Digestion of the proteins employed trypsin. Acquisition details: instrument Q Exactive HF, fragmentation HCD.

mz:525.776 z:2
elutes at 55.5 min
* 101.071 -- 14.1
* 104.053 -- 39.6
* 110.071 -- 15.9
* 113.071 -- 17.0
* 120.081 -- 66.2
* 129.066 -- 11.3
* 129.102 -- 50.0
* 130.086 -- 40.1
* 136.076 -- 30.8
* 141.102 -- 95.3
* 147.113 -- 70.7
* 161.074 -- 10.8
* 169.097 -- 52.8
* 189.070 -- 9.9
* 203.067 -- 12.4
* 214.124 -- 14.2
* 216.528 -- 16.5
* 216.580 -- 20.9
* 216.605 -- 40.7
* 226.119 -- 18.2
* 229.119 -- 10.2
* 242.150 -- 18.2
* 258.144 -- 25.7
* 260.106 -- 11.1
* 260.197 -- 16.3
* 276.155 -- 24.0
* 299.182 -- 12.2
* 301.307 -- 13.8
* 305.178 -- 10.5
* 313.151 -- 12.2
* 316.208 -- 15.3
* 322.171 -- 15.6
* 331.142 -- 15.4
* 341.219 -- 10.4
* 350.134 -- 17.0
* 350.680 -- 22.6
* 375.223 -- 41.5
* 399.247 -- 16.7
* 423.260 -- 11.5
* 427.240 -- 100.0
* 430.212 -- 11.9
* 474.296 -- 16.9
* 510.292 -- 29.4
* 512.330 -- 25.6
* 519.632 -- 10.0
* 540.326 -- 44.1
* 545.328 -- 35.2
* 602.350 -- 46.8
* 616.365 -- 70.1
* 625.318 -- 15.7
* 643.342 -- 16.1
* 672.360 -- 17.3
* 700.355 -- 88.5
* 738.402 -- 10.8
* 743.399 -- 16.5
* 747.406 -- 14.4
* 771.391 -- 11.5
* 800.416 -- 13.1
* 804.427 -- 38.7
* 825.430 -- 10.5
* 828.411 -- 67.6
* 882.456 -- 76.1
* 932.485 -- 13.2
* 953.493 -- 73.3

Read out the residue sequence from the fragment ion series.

The precursor ion at m/z 525.776 carries charge 2+, so its neutral mass is 1049.537 Da.

y series read C-terminus first; origin at water plus a proton (19.018):
y1 147.113: +128.095 = K
y2 260.197: +113.084 = L/I
y3 423.260: +163.063 = Y
y4 510.292: +87.032 = S
y5 625.318: +115.026 = D
y6 738.402: +113.084 = L/I
y7 825.430: +87.028 = S
y8 882.456: +57.026 = G
y9 953.493: +71.037 = A
What is left from the last y ion to MH+: 97.05 = P

Beginning at a proton (1.007), read the b ions from the N-terminus:
b2 169.097: +168.090 = a mass that would fit A + P
b3 226.119: +57.022 = G
b4 313.151: +87.032 = S

Calculated mass 1049.539 Da; matched peptide PAGSIDSYLK. The masses do not tell L from I, so that choice is not read from the ladders.

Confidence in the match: 99%
Annotation: 147.113 y(1); 260.197 y(2); 423.260 y(3); 510.292 y(4); 625.318 y(5); 738.402 y(6); 825.430 y(7); 882.456 y(8); 953.493 y(9); 169.097 b(2); 226.119 b(3); 313.151 b(4); 129.102 y(1)-H2O; 130.086 y(1)-NH3; 141.102 a(2); 258.144 internal-GSI; 136.076 imm(Y)